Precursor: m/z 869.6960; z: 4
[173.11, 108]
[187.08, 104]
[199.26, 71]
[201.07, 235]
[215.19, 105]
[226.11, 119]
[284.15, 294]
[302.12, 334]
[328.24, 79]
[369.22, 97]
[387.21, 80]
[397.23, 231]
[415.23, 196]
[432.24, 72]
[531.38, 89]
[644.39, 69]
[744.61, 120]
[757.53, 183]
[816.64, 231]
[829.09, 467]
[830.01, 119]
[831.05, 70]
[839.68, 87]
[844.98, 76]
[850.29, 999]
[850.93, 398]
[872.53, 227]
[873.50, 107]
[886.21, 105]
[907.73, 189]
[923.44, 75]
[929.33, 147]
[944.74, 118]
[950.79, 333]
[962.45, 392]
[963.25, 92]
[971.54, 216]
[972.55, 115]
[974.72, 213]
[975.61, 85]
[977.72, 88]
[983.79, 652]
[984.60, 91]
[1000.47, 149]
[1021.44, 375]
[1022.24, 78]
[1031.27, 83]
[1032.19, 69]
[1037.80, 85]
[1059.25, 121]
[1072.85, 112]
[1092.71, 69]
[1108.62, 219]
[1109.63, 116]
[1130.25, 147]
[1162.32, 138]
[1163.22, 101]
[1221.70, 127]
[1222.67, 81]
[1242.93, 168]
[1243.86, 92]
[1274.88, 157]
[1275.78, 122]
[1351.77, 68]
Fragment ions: y4 (432.24), y5 +V (531.38), y6 +L (644.39), y7 +L (757.53), y8 +D (872.53), y9 +V (971.54), y10 +H (1108.62), y11 +L (1221.70), y13++ +HE (744.61), y17++ (974.72), y18++ +I (1031.27), y20++ +DM(+15.99) (1162.32), y22++ +PK (1274.88), y22+++ (850.29), y25+++ +EGD (950.79), y26+++ +V (983.79), y27+++ +I (1021.44), y29+++ +TL (1092.71), b2 +AE (201.07), b3 +T (302.12), b4 +L (415.23), b15++ (844.98), b3-H2O (284.15), b4-H2O (397.23), a2 (173.11), a4 (387.21), y8 isotope (873.50), y9 isotope (972.55), y10 isotope (1109.63), y11 isotope (1222.67)
Call: AETLIVEGDPKDM(+15.99)IC(+57.02)QTAHELHVDLLVIGSR (prob. 99%)
PTMs: oxidation on M13 and carbamidomethylation on C15
Formula: C149H247N41O50S2
Explained intensity: 58%
Cleavages seen: 19 of 30
Organism: Solanum lycopersicum
Precursor neutral mass: 3474.755 Da
Order not shown by the fragments: A1-E2, E7-D9, P10-K11, D12-M13, Q16-A18, H19-E20, I28-R31

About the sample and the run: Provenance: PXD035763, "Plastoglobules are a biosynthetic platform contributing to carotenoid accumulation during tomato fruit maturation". The sample derives from Solanum lycopersicum. Recorded for this sample: strain: Micro-Tom; material: fruit plastoglobules. The digest was prepared with trypsin. The instrument was Orbitrap Exploris 480. Expect fragment mass errors of up to 0.5 m/z.